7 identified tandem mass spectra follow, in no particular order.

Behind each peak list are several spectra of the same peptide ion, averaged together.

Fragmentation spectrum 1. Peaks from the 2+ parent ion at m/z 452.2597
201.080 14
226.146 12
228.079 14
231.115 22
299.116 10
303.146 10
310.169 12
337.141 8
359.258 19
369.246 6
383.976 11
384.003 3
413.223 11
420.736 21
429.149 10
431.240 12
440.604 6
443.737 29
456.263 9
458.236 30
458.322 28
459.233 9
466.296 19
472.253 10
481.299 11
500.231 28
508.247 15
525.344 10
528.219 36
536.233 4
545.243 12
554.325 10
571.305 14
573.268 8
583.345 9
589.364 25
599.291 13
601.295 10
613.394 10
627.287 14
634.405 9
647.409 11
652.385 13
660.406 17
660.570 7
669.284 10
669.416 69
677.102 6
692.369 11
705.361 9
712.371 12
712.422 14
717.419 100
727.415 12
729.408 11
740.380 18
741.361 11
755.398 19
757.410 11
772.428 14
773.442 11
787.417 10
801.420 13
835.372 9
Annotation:
359.258	y3
458.322	y4
589.364	y5
717.419	y7
545.243	b5
443.737	p-NH3^2+
Proposed peptides:
- WGAMVVLK, 0.99

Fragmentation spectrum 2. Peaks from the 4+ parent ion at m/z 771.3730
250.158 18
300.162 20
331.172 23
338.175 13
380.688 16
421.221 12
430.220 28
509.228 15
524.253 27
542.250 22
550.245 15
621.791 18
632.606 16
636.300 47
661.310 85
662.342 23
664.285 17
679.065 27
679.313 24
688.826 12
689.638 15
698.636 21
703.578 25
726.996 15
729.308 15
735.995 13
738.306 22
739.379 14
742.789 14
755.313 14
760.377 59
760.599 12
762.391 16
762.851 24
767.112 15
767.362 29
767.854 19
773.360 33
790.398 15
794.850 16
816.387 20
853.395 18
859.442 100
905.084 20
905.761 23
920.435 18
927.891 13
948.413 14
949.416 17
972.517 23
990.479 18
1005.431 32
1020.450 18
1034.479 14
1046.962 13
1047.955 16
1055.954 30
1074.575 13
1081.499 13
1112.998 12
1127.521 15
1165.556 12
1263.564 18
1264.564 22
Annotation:
338.175	y2
524.253	y3
661.310	y4
760.377	y5
380.688	y5^2+
859.442	y6
430.220	y6^2+
972.517	y7
816.387	y21^3+
703.578	y24^4+
636.300	b6
948.413	b18^2+
632.606	b18^3+
1005.431	b19^2+
1055.954	b20^2+
1046.962	b20-H2O^2+
767.112	p-NH3^4+
767.362	p-NH3^4+ isotope
Proposed peptides:
- VGDVHQPLHC(cam)GHTDDLGGNTIVVHWYR, 0.90

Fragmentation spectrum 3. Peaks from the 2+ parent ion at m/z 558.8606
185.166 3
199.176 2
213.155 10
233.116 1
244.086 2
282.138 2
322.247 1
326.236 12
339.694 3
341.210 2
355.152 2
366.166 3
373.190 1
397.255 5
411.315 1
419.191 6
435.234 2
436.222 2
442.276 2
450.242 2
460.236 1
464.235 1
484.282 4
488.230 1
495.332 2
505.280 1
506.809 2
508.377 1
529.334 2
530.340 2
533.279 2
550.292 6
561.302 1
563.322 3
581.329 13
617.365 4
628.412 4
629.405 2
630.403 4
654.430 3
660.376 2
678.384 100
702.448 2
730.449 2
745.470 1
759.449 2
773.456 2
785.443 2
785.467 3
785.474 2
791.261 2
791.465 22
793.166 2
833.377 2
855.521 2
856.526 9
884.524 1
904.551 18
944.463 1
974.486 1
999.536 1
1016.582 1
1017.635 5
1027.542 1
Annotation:
397.255	y3
484.282	y4
581.329	y5
678.384	y6
339.694	y6^2+
791.465	y7
904.551	y8
1017.635	y9
213.155	b2
326.236	b3
563.322	y5-H2O
660.376	y6-H2O
773.456	y7-H2O
702.448	b7-H2O
185.166	a2
282.138	internal-PPS
419.191	internal-PPSH
435.234	internal-PSHL
Proposed peptides:
- VLILPPSHLK, 0.99

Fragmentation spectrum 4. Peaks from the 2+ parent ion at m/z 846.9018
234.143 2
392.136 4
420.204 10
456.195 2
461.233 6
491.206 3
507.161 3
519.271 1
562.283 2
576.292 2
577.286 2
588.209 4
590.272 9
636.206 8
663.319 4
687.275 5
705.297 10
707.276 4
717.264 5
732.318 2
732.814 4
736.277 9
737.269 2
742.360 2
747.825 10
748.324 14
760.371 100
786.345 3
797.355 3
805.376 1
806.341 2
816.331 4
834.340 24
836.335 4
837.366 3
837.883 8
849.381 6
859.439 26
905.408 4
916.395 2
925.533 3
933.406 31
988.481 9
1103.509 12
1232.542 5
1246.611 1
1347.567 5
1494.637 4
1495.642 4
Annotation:
234.143	y2
420.204	y4
519.271	y5
576.292	y6
663.319	y7
760.371	y8
859.439	y9
988.481	y10
1103.509	y11
1232.542	y12
1347.567	y13
1494.637	y14
747.825	y14^2+
797.355	y15^2+
461.233	b4
590.272	b5
705.297	b6
834.340	b7
933.406	b8
742.360	y8-H2O
816.331	b7-H2O
562.283	a5
806.341	a7
905.408	a8
837.883	p-H2O^2+
392.136	internal-FDE
456.195	internal-PSGVD
491.206	internal-VFDE
507.161	internal-FDED
748.324	y14^2+ isotope
1495.642	y14 isotope
Proposed peptides:
- VVFDEDEVPSGVDASK, 0.99

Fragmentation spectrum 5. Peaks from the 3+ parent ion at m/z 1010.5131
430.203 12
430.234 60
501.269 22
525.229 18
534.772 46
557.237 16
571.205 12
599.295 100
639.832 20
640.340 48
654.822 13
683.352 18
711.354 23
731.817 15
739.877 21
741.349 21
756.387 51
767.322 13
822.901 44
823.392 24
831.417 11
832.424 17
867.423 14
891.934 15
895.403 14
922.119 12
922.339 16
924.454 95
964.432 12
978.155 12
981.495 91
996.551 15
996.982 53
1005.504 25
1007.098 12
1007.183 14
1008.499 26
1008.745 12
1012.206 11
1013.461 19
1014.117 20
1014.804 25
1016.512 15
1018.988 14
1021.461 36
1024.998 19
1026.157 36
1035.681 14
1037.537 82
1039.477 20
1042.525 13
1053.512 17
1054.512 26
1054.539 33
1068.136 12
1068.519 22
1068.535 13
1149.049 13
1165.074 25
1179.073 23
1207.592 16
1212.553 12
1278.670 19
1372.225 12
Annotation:
430.234	y4
501.269	y5
756.387	y8
981.495	y10
1068.535	y11
534.772	y11^2+
1278.670	y13
639.832	y13^2+
683.352	y14^2+
996.982	y20^2+
1053.512	y21^2+
599.295	b5
924.454	b8
1037.537	b9
867.423	y9-NH3
1207.592	y24-NH3^2+
Proposed peptides:
- VLEQEPEVLPC(cam)LAADSPLSPQPSAAGTPR, 0.90

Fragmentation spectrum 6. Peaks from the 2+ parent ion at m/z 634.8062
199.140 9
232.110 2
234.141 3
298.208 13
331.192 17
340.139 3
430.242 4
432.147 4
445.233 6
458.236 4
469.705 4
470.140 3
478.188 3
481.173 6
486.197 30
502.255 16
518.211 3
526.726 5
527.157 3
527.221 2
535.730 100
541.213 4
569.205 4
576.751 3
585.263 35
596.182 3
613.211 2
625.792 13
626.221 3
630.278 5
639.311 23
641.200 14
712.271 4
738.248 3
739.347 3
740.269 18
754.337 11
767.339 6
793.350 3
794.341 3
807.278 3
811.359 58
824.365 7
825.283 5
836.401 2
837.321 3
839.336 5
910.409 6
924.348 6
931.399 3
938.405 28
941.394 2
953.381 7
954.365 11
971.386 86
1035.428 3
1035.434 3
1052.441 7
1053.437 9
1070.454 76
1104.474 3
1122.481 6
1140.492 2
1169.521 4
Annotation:
234.141	y2
331.192	y3
445.233	y4
502.255	y5
639.311	y6
754.337	y7
811.359	y8
971.386	y9
486.197	y9^2+
1070.454	y10
535.730	y10^2+
1169.521	y11
585.263	y11^2+
199.140	b2
298.208	b3
458.236	b4
630.278	b6
767.339	b7
824.365	b8
938.405	b9
469.705	b9^2+
1122.481	b11
793.350	y8-H2O
953.381	y9-H2O
954.365	y9-NH3
1052.441	y10-H2O
1053.437	y10-NH3
526.726	y10-H2O^2+
527.221	y10-NH3^2+
576.751	y11-NH3^2+
1104.474	b11-H2O
430.242	a4
739.347	a7
910.409	a9
625.792	p-H2O^2+
432.147	internal-VC(cam)GD
470.140	internal-C(cam)GDH
794.341	y8-H2O isotope
Proposed peptides:
- VVVC(cam)GDHGNPSK, 0.99

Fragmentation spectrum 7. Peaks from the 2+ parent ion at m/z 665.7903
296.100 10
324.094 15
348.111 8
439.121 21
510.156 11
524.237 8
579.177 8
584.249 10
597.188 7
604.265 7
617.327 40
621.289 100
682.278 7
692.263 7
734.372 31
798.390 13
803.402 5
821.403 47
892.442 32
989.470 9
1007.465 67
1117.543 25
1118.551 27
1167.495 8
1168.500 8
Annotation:
524.237	y4
621.289	y5
734.372	y6
821.403	y7
892.442	y8
1007.465	y9
1167.495	y10
584.249	y10^2+
324.094	b2
439.121	b3
510.156	b4
597.188	b5
604.265	y5-NH3
579.177	b5-H2O
692.263	b6-H2O
296.100	a2
1168.500	y10 isotope
Proposed peptides:
- YC(cam)DASLPYADR, 0.99

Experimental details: Organism of origin: Zea mays. The fragments were produced by CID.